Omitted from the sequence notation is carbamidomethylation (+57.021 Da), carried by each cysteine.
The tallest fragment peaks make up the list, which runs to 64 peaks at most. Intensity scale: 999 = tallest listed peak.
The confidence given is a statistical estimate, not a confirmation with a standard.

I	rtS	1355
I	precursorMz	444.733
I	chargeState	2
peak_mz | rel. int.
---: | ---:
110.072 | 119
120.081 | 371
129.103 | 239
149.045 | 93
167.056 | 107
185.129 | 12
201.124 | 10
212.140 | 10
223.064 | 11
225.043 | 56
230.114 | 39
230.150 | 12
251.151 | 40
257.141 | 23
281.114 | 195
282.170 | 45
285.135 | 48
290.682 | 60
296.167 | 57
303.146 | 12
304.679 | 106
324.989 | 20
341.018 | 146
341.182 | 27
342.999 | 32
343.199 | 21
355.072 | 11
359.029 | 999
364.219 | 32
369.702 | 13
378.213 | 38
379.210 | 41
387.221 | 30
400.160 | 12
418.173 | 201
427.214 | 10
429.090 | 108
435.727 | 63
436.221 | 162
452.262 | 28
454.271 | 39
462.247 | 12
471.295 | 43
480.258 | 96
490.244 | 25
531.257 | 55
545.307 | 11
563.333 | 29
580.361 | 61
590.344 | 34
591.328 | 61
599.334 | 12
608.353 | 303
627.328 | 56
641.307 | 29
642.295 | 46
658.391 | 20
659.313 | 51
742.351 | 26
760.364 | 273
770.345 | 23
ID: KTQIHFD
Confidence in the match: secure, 99%
Modified residues: none
Formula: C40H61N11O12
Bond coverage: 6 of 6
Source protein: MAP3K12-binding inhibitory protein 1 (MBIP, Q9NS73)
Observed mass: 887.451 Da
Marked peaks:
m/z 110.072: imm H
m/z 120.081: imm F
m/z 212.140: b2-H2O
m/z 230.114: int. TQ
m/z 230.150: b2
m/z 251.151: int. IH
m/z 257.141: int. HF-CO
m/z 281.114: y2
m/z 285.135: int. HF
m/z 296.167: b5-NH3(2+)
m/z 304.679: b5(2+)
m/z 341.182: b3-NH3
m/z 343.199: int. TQI
m/z 369.702: b6-NH3(2+)
m/z 378.213: b6(2+)
m/z 379.210: int. QIH
m/z 400.160: y3-H2O
m/z 418.173: y3
m/z 435.727: precursor-H2O(2+)
m/z 436.221: precursor-NH3(2+)
m/z 454.271: b4-NH3
m/z 471.295: b4
m/z 480.258: int. TQIH
m/z 531.257: y4
m/z 580.361: a5
m/z 590.344: b5-H2O
m/z 591.328: b5-NH3
m/z 608.353: b5
m/z 641.307: y5-H2O
m/z 642.295: y5-NH3
m/z 659.313: y5
m/z 742.351: y6-H2O
m/z 760.364: y6

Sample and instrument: The material is from Homo sapiens. Method used for fragmentation: HCD.